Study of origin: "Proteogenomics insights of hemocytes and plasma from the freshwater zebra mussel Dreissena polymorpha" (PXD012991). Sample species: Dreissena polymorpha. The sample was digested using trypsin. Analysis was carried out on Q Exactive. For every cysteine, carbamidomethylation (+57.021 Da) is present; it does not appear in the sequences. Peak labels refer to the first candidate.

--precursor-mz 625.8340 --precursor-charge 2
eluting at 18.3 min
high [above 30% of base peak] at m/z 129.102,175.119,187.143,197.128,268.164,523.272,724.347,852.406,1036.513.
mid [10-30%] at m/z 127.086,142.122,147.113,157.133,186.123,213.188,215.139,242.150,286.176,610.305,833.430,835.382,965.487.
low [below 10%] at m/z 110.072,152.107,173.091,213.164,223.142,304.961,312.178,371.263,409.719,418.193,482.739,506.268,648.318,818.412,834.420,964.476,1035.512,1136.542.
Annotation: 110.072 immonium H, 173.091 internal TA, 175.119 y1, 187.143 a2, 197.128 b2-H2O, 215.139 b2, 242.150 internal IQ, 268.164 b3-H2O, 286.176 b3, 312.178 y2, 418.193 y7-NH3^2, 523.272 y4, 610.305 y5, 724.347 y6, 835.382 y7-NH3, 852.406 y7, 965.487 y8
Top candidate: LTAIQNSPNHR - firm
Modifications: none | Explained intensity: 63% | Cleavages seen: 8 of 10 | Order taken from the database: L1-T2, P8-N9